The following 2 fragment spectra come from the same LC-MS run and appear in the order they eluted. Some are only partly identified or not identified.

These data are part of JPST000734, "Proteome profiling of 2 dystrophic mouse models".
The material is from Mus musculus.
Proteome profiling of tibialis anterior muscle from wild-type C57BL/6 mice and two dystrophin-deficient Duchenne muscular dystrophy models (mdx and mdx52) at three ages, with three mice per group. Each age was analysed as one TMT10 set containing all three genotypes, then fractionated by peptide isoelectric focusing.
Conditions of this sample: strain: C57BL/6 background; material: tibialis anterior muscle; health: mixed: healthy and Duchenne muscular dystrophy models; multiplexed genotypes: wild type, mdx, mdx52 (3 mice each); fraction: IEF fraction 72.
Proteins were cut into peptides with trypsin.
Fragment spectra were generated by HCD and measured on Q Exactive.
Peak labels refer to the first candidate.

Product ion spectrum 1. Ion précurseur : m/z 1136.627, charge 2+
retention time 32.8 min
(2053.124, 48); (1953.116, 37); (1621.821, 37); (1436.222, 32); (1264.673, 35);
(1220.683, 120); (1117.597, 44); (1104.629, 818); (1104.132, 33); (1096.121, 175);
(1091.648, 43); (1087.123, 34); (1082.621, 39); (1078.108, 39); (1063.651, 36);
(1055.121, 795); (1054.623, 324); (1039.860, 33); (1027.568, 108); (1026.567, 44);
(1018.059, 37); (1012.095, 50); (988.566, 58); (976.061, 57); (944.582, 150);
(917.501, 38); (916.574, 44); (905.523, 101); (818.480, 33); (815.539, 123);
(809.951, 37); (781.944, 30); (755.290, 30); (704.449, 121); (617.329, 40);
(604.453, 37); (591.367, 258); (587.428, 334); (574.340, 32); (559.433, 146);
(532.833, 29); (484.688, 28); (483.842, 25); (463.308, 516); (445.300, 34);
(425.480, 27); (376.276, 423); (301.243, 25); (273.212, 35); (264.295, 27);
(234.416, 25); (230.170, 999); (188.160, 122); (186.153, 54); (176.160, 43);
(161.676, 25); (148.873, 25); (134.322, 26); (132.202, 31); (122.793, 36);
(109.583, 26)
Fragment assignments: 230.170 [cleaved tag], 376.276 [y1], 445.300 [y2-H2O], 463.308 [y2], 559.433 [a1], 574.340 [y3-NH3], 587.428 [b1], 591.367 [y3], 704.449 [y4], 815.539 [b2], 905.523 [y6], 944.582 [b3], 988.566 [y7-CH4SO], 1063.651 [a4], 1091.648 [b4], 1104.629 [prec-CH4SO++], 1117.597 [y8-CH4SO], 1220.683 [b5], 1264.673 [y9-CH4SO], 1621.821 [y11-CH4SO]
First choice: [TMT6plex]-K[TMT6plex]K[Succinyl]EFEM[Oxidation]SNLQSK[TMT6plex]
Reliability: fairly confident
Other possibilities: none found
Calculated mass: 2271.2389 Da

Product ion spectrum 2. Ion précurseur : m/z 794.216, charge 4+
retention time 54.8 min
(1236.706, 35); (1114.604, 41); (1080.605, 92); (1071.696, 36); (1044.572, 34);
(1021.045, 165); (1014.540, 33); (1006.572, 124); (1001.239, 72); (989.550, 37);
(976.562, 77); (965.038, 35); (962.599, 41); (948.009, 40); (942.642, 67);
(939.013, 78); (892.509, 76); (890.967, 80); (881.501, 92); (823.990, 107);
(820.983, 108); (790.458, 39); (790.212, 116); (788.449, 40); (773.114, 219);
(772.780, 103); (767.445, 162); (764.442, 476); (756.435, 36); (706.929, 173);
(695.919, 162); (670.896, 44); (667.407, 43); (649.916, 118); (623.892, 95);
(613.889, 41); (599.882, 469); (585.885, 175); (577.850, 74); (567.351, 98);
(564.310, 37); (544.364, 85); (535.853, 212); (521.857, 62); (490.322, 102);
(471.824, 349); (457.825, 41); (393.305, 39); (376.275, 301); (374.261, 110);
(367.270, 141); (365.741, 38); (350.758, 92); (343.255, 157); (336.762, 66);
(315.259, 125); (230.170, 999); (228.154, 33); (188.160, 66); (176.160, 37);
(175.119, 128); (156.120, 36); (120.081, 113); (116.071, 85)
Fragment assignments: 230.170 [cleaved tag], 315.259 [a1], 343.255 [b1], 350.758 [b2++], 367.270 [y2++], 376.275 [y1], 471.824 [b4++], 535.853 [b5++], 567.351 [y5++], 599.882 [b6++], 623.892 [y6++], 667.407 [y7++], 695.919 [y8++], 706.929 [b8++], 764.442 [b9++], 767.445 [y9++], 820.983 [b10++], 823.990 [y10++], 881.501 [y11++], 892.509 [b11++], 939.013 [y12++], 942.642 [b4]
First choice: [TMT6plex]-IK[TMT6plex]LEQQVDDLE[Methyl]GSLE[Methyl]QEK[TMT6plex]K[TMT6plex]
Reliability: tentative
Other possibilities: [TMT6plex]-IK[TMT6plex]LEQQVDDLE[Methyl]GSLEQE[Methyl]K[TMT6plex]K[TMT6plex] [tentative]
The peaks do not settle the modification site.